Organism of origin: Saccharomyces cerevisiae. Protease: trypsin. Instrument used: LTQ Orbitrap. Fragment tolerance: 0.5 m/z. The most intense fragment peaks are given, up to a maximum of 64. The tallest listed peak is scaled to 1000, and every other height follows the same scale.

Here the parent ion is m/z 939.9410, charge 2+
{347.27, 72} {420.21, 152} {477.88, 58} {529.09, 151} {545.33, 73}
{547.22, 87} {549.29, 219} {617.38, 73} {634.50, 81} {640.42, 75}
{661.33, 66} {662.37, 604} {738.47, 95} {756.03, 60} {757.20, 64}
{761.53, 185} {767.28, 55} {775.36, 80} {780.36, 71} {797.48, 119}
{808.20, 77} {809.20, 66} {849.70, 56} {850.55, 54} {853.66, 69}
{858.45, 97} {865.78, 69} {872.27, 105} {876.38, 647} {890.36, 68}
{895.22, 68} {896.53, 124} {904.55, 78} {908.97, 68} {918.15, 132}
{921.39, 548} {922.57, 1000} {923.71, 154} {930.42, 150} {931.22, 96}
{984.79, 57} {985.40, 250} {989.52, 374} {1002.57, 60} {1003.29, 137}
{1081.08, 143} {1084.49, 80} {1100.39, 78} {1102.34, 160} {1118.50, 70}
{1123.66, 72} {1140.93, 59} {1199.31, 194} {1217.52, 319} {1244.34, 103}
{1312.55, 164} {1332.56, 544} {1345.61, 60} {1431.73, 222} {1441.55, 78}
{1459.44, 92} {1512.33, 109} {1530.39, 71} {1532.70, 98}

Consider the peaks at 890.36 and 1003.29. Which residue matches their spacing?
A difference of 112.93 is observed; it matches leucine or isoleucine (L/I), residue mass 113.08.

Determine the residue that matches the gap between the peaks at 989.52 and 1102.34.
The distance between the peaks is 112.82, which fits the residue mass of leucine or isoleucine (L/I), 113.08.

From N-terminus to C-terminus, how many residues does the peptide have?
The peptide is 17 residues long.

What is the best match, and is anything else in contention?
* C(cam)DATVDDLIDVLEASSR (0.99)

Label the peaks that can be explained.
347.27 b(3)
420.21 y(4)
529.09 b(5)-H2O
547.22 b(5)
549.29 y(5)
662.37 y(6)
761.53 y(7)
858.45 y(8)-H2O
872.27 b(8)-H2O
876.38 y(8)
890.36 b(8)
985.40 b(9)-H2O
989.52 y(9)
1003.29 b(9)
1084.49 y(10)-H2O
1100.39 b(10)-H2O
1102.34 y(10)
1118.50 b(10)
1217.52 y(11) or b(11)
1312.55 b(12)-H2O
1332.56 y(12)
1431.73 y(13)
1441.55 b(13)-H2O
1459.44 b(13)
1532.70 y(14)

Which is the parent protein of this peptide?
Ribosome-interacting GTPase 1 (RBG1, P39729), residues 224 to 240.